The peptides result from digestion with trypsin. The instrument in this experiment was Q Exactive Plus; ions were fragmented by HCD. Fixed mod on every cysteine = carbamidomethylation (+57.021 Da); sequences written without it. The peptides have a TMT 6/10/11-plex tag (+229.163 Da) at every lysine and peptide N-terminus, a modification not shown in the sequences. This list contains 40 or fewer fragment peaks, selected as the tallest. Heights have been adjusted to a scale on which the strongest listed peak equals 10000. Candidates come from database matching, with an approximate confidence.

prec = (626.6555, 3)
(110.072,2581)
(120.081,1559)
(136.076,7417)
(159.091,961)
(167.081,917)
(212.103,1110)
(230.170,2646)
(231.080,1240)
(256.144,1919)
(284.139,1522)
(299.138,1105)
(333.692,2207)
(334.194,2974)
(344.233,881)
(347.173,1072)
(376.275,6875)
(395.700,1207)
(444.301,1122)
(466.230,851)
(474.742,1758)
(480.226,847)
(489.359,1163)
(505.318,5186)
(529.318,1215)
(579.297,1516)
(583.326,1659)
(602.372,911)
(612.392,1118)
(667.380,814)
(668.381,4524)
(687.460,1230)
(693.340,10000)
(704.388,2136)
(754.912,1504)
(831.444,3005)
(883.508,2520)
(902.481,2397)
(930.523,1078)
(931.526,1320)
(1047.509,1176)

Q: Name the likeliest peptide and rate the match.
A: EGYNPWAYYEK
Estimated confidence: 99%

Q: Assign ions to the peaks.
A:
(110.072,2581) none
(120.081,1559) none
(136.076,7417) imm Y
(159.091,961) imm W
(167.081,917) none
(212.103,1110) int(NP)
(230.170,2646) tag ion
(231.080,1240) none
(256.144,1919) int(PW-CO)
(284.139,1522) int(PW)
(299.138,1105) none
(333.692,2207) none
(334.194,2974) none
(344.233,881) none
(347.173,1072) none
(376.275,6875) y(1)
(395.700,1207) none
(444.301,1122) none
(466.230,851) none
(474.742,1758) none
(480.226,847) none
(489.359,1163) none
(505.318,5186) y(2)
(529.318,1215) none
(579.297,1516) b(3)
(583.326,1659) none
(602.372,911) none
(612.392,1118) none
(667.380,814) none
(668.381,4524) y(3)
(687.460,1230) none
(693.340,10000) b(4)
(704.388,2136) none
(754.912,1504) none
(831.444,3005) y(4)
(883.508,2520) none
(902.481,2397) y(5)
(930.523,1078) none
(931.526,1320) none
(1047.509,1176) b(7)